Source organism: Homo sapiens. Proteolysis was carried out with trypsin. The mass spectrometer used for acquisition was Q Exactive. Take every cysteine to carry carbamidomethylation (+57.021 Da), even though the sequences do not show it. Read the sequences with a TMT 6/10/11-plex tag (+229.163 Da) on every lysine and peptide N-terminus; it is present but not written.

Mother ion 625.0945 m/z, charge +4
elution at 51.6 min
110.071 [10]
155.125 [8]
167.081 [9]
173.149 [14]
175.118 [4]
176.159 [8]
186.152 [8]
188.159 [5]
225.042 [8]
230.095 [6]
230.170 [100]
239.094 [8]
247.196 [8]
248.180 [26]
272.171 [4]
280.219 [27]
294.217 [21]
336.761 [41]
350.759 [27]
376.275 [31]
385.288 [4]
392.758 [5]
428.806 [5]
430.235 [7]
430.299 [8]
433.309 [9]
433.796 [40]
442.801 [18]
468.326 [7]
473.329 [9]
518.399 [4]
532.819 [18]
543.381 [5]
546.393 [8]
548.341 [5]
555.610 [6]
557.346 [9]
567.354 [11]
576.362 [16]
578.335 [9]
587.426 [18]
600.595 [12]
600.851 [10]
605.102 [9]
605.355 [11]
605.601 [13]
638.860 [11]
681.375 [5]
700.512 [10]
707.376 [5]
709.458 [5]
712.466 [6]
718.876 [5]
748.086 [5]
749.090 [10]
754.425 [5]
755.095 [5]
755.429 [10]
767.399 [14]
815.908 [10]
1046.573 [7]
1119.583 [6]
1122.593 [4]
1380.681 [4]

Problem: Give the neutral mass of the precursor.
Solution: By the relation M = (m/z − 1.00728) × 4, M is 2496.349 Da.

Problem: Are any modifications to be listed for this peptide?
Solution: Modified: yes (phosphorylation on S4).

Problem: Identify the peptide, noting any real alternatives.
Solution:
#1 KLPS[+79.9663]PCPDKESDK (confidence 99%)

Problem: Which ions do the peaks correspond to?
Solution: 376.275 (y1), 578.335 (y3), 707.376 (y4), 532.819 (y5 2+), 638.860 (y7 2+), 718.876 (y8 2+), 767.399 (y9 2+), 587.426 (b1), 294.217 (b1 2+), 700.512 (b2), 350.759 (b2 2+), 433.796 (b4-H3PO4 2+), 600.595 (precursor-H3PO4 4+), 230.170 (cleaved tag), 600.851 (precursor-H3PO4 4+ 13C)

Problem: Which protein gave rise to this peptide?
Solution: Separin (ESPL1, Q14674), residues 1542 to 1554.

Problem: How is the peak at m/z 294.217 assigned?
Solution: Assignment for m/z 294.217: b1 2+, i.e. the first residue (K), charge 2+.